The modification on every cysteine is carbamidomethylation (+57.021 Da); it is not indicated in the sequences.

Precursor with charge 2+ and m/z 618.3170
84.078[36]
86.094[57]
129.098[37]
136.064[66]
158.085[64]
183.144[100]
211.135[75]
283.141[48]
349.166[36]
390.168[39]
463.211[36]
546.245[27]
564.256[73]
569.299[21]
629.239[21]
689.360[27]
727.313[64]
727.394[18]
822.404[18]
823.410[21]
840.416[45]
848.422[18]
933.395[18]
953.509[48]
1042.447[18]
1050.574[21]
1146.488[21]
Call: NAPLLYTNSDK
Reliability: firm
Elemental formula: C54H86N14O19 | Calculated mass: 1234.6194 Da | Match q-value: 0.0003 | From protein: N-acetylmuramoyl-L-alanine amidase LytC (lytC, Q02114) | Precursor neutral mass: 1234.619 Da
Interpreted peaks: 86.094 [imm(L/I)], 283.141 [b3], 349.166 [y3], 463.211 [y4], 546.245 [y5-H2O], 564.256 [y5], 727.313 [y6], 822.404 [y7-H2O], 840.416 [y7], 953.509 [y8]

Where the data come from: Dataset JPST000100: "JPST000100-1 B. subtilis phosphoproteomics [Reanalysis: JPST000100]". Species: Bacillus subtilis. Sample details: extract: phosphopeptide enrichment. The digesting enzyme was trypsin. Instrument of acquisition: TripleTOF 5600.